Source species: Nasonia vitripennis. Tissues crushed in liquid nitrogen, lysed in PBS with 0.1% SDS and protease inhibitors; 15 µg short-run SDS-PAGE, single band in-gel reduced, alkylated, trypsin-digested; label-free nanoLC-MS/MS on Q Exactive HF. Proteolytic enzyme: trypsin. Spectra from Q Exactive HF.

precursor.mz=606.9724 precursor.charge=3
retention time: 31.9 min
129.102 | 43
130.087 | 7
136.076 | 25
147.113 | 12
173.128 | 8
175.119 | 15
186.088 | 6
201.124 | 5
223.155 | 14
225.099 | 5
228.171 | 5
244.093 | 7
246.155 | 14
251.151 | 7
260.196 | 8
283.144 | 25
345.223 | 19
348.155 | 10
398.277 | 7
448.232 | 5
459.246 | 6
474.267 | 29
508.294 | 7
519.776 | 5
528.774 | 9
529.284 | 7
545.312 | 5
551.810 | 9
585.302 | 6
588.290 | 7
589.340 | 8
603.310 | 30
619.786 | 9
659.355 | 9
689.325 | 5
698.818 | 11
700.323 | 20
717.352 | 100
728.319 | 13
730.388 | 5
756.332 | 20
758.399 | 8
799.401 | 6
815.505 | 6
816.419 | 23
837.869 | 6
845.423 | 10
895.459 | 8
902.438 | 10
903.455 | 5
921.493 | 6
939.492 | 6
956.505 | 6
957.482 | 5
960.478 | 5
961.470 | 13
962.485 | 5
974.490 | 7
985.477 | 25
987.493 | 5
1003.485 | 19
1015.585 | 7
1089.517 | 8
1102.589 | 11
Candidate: KVGIM[Oxidation]NADGTVNEEVAR [99%]
Calculated monoisotopic mass: 1817.8942 Da; Mass error: +0.7 ppm; Cleavages seen: 14 of 16; Neutral mass: 1817.895 Da; Residues whose order the peaks leave open: K1-V2, G3-I4
Peak labels:
* 175.119 = y1
* 246.155 = y2
* 345.223 = y3
* 474.267 = y4
* 603.310 = y5
* 717.352 = y6
* 816.419 = y7
* 974.490 = y9
* 1089.517 = y10
* 228.171 = b2
* 398.277 = b4
* 545.312 = b5
* 659.355 = b6
* 730.388 = b7
* 845.423 = b8
* 902.438 = b9
* 1003.485 = b10
* 585.302 = y5-H2O
* 700.323 = y6-NH3
* 799.401 = y7-NH3
* 939.492 = b10-CH4SO
* 985.477 = b10-H2O
* 173.128 = int TV-CO
* 186.088 = int NA
* 201.124 = int TV
* 244.093 = int NE